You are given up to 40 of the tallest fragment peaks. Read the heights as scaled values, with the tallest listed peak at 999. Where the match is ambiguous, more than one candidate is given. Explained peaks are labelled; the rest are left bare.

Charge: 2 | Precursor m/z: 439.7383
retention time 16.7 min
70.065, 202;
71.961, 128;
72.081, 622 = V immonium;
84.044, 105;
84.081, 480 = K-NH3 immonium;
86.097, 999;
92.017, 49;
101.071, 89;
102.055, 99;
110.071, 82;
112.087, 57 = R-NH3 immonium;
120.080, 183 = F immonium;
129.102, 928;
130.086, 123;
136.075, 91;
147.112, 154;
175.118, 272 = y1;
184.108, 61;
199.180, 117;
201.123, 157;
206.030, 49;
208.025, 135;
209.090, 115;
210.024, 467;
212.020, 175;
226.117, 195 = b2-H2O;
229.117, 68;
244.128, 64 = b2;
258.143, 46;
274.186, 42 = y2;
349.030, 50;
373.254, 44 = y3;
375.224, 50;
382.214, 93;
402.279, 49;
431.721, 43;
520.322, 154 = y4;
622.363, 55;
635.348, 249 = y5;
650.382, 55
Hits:
#1 DKDFVVR 90%
#2 AATDVFVR 5%
Precursor error: -4.2 ppm; Precursor neutral mass: 877.462 Da; Order not fixed by the main ion series: D1-K2

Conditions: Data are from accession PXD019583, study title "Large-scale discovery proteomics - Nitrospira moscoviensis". The sample material stems from Nitrospira moscoviensis. Proteolysis was carried out with trypsin. The measurements were made on Q Exactive.